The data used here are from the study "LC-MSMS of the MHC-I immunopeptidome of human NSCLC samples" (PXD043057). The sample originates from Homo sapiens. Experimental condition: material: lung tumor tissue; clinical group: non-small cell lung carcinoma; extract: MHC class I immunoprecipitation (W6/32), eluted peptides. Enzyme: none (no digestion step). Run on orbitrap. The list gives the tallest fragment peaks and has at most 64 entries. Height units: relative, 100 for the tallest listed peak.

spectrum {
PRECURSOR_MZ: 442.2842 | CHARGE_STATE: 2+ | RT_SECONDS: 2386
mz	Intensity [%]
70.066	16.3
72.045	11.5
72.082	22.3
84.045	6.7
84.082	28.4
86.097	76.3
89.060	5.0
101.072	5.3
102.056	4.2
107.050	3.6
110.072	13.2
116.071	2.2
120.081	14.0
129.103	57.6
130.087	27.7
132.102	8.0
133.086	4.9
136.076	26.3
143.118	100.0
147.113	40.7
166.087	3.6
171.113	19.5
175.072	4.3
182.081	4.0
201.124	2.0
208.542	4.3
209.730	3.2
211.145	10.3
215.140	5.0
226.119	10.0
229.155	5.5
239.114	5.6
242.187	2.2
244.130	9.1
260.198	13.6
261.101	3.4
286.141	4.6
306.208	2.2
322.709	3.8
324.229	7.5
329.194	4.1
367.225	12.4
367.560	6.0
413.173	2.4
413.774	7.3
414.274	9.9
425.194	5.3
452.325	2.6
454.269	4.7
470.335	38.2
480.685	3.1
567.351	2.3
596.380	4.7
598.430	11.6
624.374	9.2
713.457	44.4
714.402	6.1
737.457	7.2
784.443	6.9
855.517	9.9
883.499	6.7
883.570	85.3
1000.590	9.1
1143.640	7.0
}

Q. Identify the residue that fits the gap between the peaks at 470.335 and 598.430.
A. It works out to 128.095, which fits lysine (K) (residue mass 128.095).

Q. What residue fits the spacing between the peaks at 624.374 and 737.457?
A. Here the gap is 113.083, a match for leucine or isoleucine (L/I) with its residue mass of 113.084.

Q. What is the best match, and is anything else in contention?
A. GLDKPLLK, high

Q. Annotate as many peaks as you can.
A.
* 143.12 = a2
* 883.57 = precursor
* 86.10 = L/I immonium
* 129.10 = y1-H2O
* 713.46 = y6
* 147.11 = y1
* 470.34 = y4
* 84.08 = K-NH3 immonium
* 130.09 = y1-NH3
* 171.11 = b2
* 70.07 = P immonium
* 260.20 = y2
* 598.43 = y5
* 211.15 = PL internal
* 624.37 = b6
* 244.13 = DK internal
* 324.23 = PLL internal
* 413.77 = y7 2+
* 737.46 = b7
* 596.38 = a6
* 454.27 = LDKP internal
* 286.14 = b3
* 452.33 = y4-H2O
* 242.19 = y2-H2O

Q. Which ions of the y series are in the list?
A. y1, y2, y4, y5, y6 and y7.

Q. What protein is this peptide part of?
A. HLA class II histocompatibility antigen, DQ alpha 1 chain (HLA-DQA1, P01909), residues 194 to 201.

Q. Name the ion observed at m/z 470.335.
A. The ion at m/z 470.335 is y4, corresponding to the last 4 residues (PLLK), charge 1+.

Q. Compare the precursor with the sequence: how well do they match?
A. Calc. m/z 442.2842, error 0.0 ppm.